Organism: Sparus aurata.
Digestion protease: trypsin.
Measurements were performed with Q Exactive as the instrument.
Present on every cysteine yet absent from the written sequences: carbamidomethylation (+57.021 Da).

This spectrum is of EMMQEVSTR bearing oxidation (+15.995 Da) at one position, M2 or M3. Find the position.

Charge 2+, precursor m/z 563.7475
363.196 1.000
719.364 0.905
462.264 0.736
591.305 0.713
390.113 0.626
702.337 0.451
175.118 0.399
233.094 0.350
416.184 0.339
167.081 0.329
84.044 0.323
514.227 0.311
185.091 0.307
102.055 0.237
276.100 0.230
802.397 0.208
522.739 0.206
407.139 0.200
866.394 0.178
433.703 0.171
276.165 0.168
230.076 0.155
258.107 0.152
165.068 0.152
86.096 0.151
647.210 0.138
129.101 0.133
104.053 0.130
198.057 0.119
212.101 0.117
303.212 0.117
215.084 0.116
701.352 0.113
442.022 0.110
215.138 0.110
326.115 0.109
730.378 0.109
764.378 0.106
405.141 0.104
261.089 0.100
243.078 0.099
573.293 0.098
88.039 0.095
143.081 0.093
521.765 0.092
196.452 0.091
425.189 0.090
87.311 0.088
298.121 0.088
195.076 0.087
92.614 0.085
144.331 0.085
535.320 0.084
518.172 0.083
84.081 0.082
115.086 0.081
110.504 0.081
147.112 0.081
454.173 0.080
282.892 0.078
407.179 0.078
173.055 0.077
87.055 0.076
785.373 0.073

The modified site is M3, giving EMM[Oxidation]QEVSTR. M3, not M2, is consistent with b2 at 261.089, y7²⁺ at 433.703 and y7 at 866.394.

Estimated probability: 0.99
Ion assignments:
ion	m/z
y1	175.118
y2	276.165
y3	363.196
y4	462.264
y5	591.305
y6	719.364
y7	866.394
y7²⁺	433.703
b2	261.089
y5-H2O	573.293
y6-H2O	701.352
y6-NH3	702.337
y7-CH4SO	802.397
y7-NH3²⁺	425.189
b2-H2O	243.078
b3-H2O	390.113
b4-H2O	518.172
b5-H2O	647.210
a1	102.055
a2	233.094
internal QE	258.107
internal M[Oxidation]Q	276.100
internal M[Oxidation]QE	405.141
internal MM[Oxidation]Q	407.139
Imm-E-H2O	84.044
Imm-M	104.053